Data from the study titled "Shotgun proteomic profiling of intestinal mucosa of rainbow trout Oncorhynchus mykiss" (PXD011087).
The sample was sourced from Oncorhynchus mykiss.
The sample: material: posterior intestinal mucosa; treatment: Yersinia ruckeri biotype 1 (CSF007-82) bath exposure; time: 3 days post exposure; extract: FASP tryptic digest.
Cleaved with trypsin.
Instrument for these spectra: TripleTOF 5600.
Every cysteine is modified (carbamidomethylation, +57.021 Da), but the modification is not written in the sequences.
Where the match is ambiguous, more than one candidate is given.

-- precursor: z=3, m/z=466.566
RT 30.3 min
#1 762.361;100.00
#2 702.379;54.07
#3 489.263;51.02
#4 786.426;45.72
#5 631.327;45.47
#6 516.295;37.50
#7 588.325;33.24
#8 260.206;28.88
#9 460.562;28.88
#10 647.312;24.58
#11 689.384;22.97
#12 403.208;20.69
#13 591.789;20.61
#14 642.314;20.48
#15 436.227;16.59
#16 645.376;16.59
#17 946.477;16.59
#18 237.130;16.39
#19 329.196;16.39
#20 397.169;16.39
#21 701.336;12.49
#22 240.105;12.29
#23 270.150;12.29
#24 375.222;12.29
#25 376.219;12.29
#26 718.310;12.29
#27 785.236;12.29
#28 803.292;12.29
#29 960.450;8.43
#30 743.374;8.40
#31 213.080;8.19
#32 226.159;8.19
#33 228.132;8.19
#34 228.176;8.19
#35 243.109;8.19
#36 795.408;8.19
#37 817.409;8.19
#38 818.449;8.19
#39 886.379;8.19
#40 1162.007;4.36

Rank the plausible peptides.
NTVHCPTVNLDK, probability 99%

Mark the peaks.
489.263 [y4] | 786.426 [y7] | 588.325 [y5] | 460.562 [precursor-18^3] | 689.384 [y6] | 591.789 [y10^2] | 642.314 [y11^2] | 946.477 [y8] | 397.169 [b7-17^2] | 375.222 [y3]